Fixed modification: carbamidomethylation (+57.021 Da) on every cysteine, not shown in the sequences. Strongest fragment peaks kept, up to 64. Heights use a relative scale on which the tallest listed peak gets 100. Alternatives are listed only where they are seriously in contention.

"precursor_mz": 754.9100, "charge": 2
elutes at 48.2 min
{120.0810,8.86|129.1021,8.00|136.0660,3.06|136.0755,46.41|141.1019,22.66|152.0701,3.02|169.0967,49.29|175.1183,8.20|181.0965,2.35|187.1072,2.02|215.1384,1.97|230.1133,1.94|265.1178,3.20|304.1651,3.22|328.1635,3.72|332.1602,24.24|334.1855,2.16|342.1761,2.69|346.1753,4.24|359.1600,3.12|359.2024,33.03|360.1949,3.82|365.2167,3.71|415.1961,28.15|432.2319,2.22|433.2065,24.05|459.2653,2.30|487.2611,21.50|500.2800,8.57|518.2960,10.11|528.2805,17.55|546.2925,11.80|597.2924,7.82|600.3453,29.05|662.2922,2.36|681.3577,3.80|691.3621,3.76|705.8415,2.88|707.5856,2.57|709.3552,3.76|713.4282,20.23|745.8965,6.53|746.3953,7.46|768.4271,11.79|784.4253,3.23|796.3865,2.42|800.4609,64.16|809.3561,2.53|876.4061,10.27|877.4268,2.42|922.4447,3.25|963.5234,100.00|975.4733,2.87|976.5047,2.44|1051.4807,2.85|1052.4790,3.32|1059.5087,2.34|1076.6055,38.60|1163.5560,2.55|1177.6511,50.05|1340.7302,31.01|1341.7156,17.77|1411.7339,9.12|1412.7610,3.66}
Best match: PAYTLYSLIQPSR (99%)
Monoisotopic mass: 1507.8035 Da
Cleavages seen: 10 of 12
Protein: Natural killer cell receptor 2B4 (CD244, Q9BZW8)
Position in protein: 312-324
Organism: Homo sapiens
Precursor neutral mass: 1507.805 Da
Order taken from the database: P1-A2, P11-S12
Ions assigned:
136.08 → imm. Y
141.10 → a_2
169.10 → b_2
175.12 → y_1
215.14 → internal TL
265.12 → internal YT
304.17 → a_3
332.16 → b_3
342.18 → y_3-NH3
359.20 → y_3
415.20 → b_4-H2O
433.21 → b_4
487.26 → y_4
518.30 → a_5
528.28 → b_5-H2O
546.29 → b_5
600.35 → y_5
681.36 → a_6
709.36 → b_6
713.43 → y_6
745.90 → precursor-H2O(2+)
746.40 → precursor-NH3(2+)
796.39 → b_7
800.46 → y_7
963.52 → y_8
1076.61 → y_9
1177.65 → y_10

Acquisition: organism=Homo sapiens. Precursor fragmentation: HCD.